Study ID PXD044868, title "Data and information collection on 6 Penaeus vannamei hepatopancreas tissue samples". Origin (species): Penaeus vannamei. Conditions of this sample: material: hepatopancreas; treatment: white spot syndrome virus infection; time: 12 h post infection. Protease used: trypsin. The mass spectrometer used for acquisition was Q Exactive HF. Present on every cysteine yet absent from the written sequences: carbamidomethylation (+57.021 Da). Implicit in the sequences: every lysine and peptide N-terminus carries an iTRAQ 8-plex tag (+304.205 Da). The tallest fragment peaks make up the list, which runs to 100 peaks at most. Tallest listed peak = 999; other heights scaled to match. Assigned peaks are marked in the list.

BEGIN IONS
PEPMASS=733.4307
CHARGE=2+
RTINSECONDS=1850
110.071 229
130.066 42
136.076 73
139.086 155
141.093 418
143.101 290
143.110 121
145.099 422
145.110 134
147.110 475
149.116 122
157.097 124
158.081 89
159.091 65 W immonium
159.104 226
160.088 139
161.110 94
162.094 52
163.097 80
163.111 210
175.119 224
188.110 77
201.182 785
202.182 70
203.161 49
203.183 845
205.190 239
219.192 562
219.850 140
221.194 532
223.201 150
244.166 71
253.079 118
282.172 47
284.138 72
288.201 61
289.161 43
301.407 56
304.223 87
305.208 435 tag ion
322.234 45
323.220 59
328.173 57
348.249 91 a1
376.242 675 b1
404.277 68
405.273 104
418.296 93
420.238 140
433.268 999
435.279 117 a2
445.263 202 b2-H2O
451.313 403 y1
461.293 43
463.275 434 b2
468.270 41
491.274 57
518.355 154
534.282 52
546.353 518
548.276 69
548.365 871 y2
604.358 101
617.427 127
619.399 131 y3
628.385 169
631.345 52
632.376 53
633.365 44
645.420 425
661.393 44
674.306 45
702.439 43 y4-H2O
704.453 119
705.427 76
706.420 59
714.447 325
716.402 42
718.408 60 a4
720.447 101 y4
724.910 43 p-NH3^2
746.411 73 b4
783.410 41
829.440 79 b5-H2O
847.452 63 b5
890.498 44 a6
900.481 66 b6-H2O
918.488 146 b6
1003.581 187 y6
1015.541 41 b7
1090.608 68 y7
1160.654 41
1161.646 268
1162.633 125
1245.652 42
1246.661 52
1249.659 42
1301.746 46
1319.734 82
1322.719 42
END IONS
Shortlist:
- ASPWTAPK [high]
Formula: C54[13C]14H108N16[15N]2O17
Theoretical neutral mass: 1464.8550 Da
Backbone bonds with an ion: 6 of 7
Cleavage: one end was not made by the enzyme